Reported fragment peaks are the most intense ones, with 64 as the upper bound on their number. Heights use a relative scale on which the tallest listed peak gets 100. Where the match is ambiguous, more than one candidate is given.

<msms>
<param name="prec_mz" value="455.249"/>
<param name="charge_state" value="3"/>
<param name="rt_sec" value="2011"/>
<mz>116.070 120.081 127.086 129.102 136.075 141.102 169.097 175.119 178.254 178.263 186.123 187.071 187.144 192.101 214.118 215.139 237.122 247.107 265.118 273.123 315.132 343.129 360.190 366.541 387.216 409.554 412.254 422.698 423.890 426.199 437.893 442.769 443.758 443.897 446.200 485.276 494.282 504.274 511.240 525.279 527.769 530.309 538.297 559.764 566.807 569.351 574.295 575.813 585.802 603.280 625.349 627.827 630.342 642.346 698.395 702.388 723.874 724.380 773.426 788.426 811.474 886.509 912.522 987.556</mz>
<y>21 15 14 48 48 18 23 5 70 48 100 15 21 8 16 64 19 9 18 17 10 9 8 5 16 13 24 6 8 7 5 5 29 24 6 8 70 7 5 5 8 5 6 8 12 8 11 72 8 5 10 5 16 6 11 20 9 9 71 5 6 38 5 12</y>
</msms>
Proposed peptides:
1. NVYTIAKRNVEG (very high)
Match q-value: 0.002
Stretches of unproven order: R8-G12
Assigned peaks: 574.30 = y5; 702.39 = y6; 773.43 = y7; 387.22 = y7++; 886.51 = y8; 443.76 = y8++; 987.56 = y9; 494.28 = y9++; 575.81 = y10++; 625.35 = y11++; 214.12 = b2; 187.07 = y2-H2O; 485.28 = y9-H2O++; 566.81 = y10-H2O++; 186.12 = a2; 187.14 = internal-TI-CO; 215.14 = internal-TI; 237.12 = internal-YT-CO; 247.11 = internal-YT-H2O; 265.12 = internal-YT; 136.08 = immonium Y

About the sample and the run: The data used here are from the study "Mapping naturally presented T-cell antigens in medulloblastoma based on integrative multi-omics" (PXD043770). The sample comes from Homo sapiens. Experimental condition: material: brain tumor tissue; clinical group: medulloblastoma; extract: HLA class II immunoprecipitation (Tü39 and L243). Protease treatment was omitted before the peptides were measured. Mass spectrometer: Orbitrap Fusion Lumos. Fragmentation method: HCD.